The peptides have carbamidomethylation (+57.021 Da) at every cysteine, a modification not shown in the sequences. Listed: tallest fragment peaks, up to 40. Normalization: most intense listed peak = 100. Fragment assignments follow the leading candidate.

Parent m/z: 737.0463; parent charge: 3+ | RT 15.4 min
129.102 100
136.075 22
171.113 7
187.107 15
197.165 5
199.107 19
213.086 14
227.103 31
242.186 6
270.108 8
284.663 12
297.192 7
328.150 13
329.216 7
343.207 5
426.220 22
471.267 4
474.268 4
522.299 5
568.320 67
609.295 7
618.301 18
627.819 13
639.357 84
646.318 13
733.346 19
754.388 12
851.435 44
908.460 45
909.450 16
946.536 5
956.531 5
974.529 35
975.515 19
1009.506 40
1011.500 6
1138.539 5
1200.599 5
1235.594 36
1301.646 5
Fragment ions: y2 +PA = 187.11, y3 +R = 343.21, y4 +Q = 471.27, y5 +P = 568.32, y5²⁺ = 284.66, y6 +A = 639.36, y7 +D = 754.39, y8 +P = 851.44, y8²⁺ = 426.22, y9 +G = 908.46, y10 +T = 1009.51, y11 +E = 1138.54, y12 +P = 1235.59, y12²⁺ = 618.30, b2 +KL = 242.19, b3 +S = 329.22, b9 = 974.53, y12-H2O²⁺ = 609.30, b9-H2O = 956.53, a9 = 946.54, internal-PE-CO = 199.11, internal-PD = 213.09, internal-PE = 227.10, internal-GPD = 270.11, internal-PAK = 297.19, internal-PET = 328.15, internal-PAKDAY = 646.32, immonium Y = 136.08
Best candidate: KLSPAKDAYPETGPDAPQRPA
Posterior probability: 99%
Runners-up: none in contention
Mods: none
Formula: C97H153N27O32
Monoisotopic mass: 2208.1175 Da
Error: -0.2 ppm
Explained intensity: 75%
Bond coverage: 13 of 20
From protein: CKLF-like MARVEL transmembrane domain-containing protein 1 (CMTM1, Q8IZ96)
Position in protein: 149-169
Precursor neutral mass: 2208.117 Da

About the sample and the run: The sample under study is from Homo sapiens. The sample: material: ejaculated spermatozoa. Fragmentation was carried out by HCD.